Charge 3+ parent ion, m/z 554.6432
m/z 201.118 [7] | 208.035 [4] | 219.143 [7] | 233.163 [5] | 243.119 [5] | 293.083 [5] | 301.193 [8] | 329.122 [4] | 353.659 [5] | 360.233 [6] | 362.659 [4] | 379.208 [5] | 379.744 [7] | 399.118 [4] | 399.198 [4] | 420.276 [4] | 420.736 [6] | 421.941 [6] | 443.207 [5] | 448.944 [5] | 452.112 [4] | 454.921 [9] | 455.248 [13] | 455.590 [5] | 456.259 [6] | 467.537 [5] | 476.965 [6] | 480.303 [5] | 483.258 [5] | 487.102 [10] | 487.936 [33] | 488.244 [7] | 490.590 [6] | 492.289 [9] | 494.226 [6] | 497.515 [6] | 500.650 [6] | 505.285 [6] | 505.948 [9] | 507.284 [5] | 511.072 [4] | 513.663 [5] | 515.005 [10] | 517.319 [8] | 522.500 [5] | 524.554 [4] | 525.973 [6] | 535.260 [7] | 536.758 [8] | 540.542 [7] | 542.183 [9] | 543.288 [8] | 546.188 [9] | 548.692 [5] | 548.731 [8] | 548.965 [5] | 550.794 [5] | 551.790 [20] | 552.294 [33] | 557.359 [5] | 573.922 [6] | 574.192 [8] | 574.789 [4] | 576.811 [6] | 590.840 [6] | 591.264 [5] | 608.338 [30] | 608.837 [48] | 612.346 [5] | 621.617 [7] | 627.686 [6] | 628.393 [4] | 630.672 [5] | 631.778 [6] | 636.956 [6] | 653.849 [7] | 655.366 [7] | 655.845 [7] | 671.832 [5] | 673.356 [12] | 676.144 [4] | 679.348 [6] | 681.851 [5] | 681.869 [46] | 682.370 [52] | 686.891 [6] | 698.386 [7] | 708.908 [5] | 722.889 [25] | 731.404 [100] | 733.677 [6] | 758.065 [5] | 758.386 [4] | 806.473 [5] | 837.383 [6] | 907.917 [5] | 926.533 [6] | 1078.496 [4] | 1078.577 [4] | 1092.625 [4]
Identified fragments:
| m/z | ion |
|---|---|
| 731.404 | y_12^2+ |
| 682.370 | y_11^2+ isotope |
| 681.869 | y_11^2+ |
| 487.936 | y_12^3+ |
| 608.338 | y_10^2+ |
| 722.889 | y_12-NH3^2+ |
| 551.790 | y_9^2+ |
| 673.356 | y_11-NH3^2+ |
| 543.288 | y_9-NH3^2+ |
| 548.965 | parent-NH3^3+ |
| 591.264 | y_5 |
First choice: SIVFIKNRLYANSH
ID confidence: 0.90
Modified residues: none; Calculated monoisotopic mass: 1660.9049 Da; Mass error: +1.7 ppm; Share of listed intensity explained: 36%; Bond coverage: 5 of 13; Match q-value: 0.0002; Residues the ladder does not order: S1-I2, K6-L9, Y10-H14

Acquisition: The material is from Mus musculus. Conditions of this sample: material: cerebellum; extract: endogenous peptide extract. Note that the peptides were measured with no protease digestion. Note that the instrument was timsTOF HT.